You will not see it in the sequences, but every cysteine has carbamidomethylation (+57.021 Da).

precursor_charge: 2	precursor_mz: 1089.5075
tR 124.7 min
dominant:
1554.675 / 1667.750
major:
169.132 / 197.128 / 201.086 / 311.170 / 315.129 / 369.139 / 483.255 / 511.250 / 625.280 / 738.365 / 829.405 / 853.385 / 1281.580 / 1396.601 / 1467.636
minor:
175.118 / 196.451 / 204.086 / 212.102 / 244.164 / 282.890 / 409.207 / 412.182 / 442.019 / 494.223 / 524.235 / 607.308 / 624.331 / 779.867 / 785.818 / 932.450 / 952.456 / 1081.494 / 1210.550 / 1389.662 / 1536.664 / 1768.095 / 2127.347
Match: AENPVISADAEEVDLTDFDK - confident, 99%
Error: -0.3 ppm
Share of listed intensity explained: 79%
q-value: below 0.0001
Protein: DnaJ homolog subfamily A member 2 (DNAJA2, A0A671VM37)
Residues: 377-396
Order not fixed by the main ion series: A1-E2, F18-K20
Fragment ions:
m/z 1554.68: y(14)
m/z 1667.75: y(15)
m/z 197.13: int PV
m/z 1396.60: y(12)
m/z 1467.64: y(13)
m/z 853.39: y(7)
m/z 315.13: b(3)
m/z 738.37: y(6)
m/z 169.13: int PV-CO
m/z 1281.58: y(11)
m/z 511.25: b(5)
m/z 625.28: y(5)
m/z 201.09: b(2)
m/z 483.26: a(5)
m/z 311.17: int NPV
m/z 494.22: b(5)-NH3
m/z 412.18: b(4)
m/z 1536.66: y(14)-H2O
m/z 524.24: y(4)
m/z 624.33: b(6)
m/z 409.21: y(3)
m/z 1210.55: y(10)
m/z 932.45: y(17)²⁺
m/z 212.10: int NP
m/z 1081.49: y(9)
m/z 607.31: b(6)-NH3
m/z 952.46: y(8)

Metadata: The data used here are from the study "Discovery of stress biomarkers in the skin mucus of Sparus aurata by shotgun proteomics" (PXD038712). Sample origin: Sparus aurata. Sample details: material: skin mucus; treatment: hypoxia. The enzyme used for digestion was trypsin. Tandem mass spectra were obtained on Q Exactive.